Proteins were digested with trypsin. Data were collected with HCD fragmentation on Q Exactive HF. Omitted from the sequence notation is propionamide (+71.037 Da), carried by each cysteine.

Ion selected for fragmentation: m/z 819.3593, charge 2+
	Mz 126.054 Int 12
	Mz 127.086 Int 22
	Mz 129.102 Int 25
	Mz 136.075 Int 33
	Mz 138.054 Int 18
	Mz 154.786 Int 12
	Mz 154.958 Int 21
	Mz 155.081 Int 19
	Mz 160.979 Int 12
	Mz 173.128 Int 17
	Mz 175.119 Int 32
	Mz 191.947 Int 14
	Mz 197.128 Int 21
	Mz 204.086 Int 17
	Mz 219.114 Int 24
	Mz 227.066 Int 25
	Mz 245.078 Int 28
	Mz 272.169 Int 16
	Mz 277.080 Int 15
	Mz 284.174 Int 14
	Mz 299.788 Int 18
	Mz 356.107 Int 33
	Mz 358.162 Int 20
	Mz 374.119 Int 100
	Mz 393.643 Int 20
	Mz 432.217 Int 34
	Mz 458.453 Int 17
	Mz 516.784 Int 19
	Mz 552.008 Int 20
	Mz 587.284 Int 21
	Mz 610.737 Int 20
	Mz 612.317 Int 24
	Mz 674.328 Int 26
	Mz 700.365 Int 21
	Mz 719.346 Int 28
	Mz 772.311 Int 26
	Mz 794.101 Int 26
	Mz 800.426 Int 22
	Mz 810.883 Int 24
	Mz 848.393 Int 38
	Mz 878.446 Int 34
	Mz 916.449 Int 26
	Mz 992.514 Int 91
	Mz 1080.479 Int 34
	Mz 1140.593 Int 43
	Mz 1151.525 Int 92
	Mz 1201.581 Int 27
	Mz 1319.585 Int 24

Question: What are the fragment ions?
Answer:
432.217 y4
719.346 y6
848.393 y7
1080.479 y9
1151.525 y10
245.078 b2
374.119 b3
129.102 y1-H2O
227.066 b2-H2O
356.107 b3-H2O
772.311 b7-H2O
358.162 internal-DEI

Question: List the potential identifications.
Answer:
1. EDEIATMECINNGK: 0.99

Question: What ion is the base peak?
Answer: The peak at m/z 374.119 is the ion b3, which here means the first 3 residues (EDE), charge 1+.

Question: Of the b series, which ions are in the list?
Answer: b2 and b3.

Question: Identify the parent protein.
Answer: 4-trimethylaminobutyraldehyde dehydrogenase (ALDH9A1, P49189), residues 88 to 101.